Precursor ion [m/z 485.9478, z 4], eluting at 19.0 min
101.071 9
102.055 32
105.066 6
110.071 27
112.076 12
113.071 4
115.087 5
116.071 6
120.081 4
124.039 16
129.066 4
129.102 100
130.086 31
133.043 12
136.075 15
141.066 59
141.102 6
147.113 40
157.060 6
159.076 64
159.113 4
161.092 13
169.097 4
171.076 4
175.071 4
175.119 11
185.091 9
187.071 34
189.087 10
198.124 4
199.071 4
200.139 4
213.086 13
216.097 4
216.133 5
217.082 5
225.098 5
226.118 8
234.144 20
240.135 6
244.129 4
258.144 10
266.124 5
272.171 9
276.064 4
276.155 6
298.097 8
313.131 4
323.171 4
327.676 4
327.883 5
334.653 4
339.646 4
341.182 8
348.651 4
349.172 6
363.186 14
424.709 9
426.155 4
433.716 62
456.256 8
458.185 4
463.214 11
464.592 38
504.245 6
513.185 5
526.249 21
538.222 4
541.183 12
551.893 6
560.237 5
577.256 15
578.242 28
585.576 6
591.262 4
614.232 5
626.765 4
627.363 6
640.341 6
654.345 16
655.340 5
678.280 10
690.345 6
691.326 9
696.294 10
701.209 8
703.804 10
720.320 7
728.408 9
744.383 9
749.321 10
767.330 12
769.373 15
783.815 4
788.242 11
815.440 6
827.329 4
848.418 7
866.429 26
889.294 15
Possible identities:
- GETSC[Carbamidomethyl]HQC[Carbamidomethyl]DPDKYSEK [confident, 99%]
Mods: carbamidomethylation on C5 and carbamidomethylation on C8
Elemental formula: C77H117N23O32S2
Intensity explained: 52%
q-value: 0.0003
Organism: Homo sapiens
Order not fixed by the main ion series: G1-E2, H6-D9
Peak assignments: 147.113 y1+ +K | 276.155 y2+ +E | 363.186 y3+ +S | 526.249 y4+ +Y | 654.345 y5+ +K | 327.676 y5++ | 769.373 y6+ +D | 866.429 y7+ +P | 433.716 y7++ | 703.804 y11++ | 783.815 y12++ +C[Carbamidomethyl] | 827.329 y13++ +S | 551.893 y13+++ | 585.576 y14+++ +T | 187.071 b2+ +GE | 129.102 y1-H2O+ | 130.086 y1-NH3+ | 258.144 y2-H2O+ | 848.418 y7-H2O+ | 424.709 y7-H2O++ | 626.765 y10-NH3++ | 159.076 a2+ | 341.182 internal PDK | 426.155 internal C[Carbamidomethyl]HQ | 504.245 internal PDKY | 513.185 internal SC[Carbamidomethyl]HQ | 541.183 internal HQC[Carbamidomethyl]D | 720.320 internal PDKYSE | 101.071 immonium Q | 102.055 immonium E | 110.071 immonium H | 133.043 immonium C(cam) | 136.075 immonium Y

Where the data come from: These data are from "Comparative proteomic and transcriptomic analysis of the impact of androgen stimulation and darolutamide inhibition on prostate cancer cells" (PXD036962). Sampled organism(s): Homo sapiens. Conditions of this sample: strain: VCaP; material: prostate cancer cell line. The peptides come from proteins digested with trypsin. MS instrument: Q Exactive Plus | fragmentation: HCD.